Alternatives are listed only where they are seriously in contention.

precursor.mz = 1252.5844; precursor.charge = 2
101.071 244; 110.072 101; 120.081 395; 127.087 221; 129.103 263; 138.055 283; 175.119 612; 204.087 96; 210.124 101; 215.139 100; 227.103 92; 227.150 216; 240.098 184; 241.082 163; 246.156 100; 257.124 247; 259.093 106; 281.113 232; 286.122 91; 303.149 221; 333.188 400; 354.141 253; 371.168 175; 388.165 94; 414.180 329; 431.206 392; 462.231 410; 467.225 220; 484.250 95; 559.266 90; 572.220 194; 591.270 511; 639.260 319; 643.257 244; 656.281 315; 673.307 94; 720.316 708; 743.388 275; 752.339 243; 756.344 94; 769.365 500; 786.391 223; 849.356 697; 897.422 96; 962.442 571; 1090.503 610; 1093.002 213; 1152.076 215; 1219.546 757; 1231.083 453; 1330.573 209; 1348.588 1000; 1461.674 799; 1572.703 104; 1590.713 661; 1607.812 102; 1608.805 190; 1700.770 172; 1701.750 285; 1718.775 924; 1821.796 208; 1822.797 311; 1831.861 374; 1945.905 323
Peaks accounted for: 175.119 -> y1, 246.156 -> y2, 333.188 -> y3, 462.231 -> y4, 591.270 -> y5, 720.316 -> y6, 849.356 -> y7, 962.442 -> y8, 1090.503 -> y9, 1219.546 -> y10, 1348.588 -> y11, 1461.674 -> y12, 1590.713 -> y13, 1718.775 -> y14, 1831.861 -> y15, 1945.905 -> y16, 303.149 -> b2, 431.206 -> b3, 559.266 -> b4, 673.307 -> b5, 786.391 -> b6, 1330.573 -> y11-H2O, 1572.703 -> y13-H2O, 1700.770 -> y14-H2O, 1701.750 -> y14-NH3, 1093.002 -> y18-NH3^2, 286.122 -> b2-NH3, 414.180 -> b3-NH3, 656.281 -> b5-NH3, 769.365 -> b6-NH3, 897.422 -> b7-NH3, 241.082 -> internal EE-H2O, 257.124 -> internal QQ, 259.093 -> internal EE, 371.168 -> internal QQN, 388.165 -> internal MQQ, 484.250 -> internal QQNI, 101.071 -> imm. Q
Candidates, best first:
1) [+43.0058]-KMQQNIQELEEQLEEEESAR (high)
Modifications: carbamylation on the N-terminus; Formula: C101H166N30O42S; Monoisotopic mass: 2503.1497 Da; Precursor error: +1.8 ppm; Matched intensity: 71%; Bonds covered: 18 of 19; Taxon: Homo sapiens

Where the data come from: Organism of origin: Homo sapiens. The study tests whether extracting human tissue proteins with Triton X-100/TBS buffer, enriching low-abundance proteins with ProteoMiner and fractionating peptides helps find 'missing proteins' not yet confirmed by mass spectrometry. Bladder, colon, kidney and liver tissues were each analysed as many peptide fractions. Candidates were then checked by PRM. Experimental condition: material: kidney tissue; method: LC-MS/MS, Q Exactive HF. enzyme=trypsin. Fragmentation used: HCD.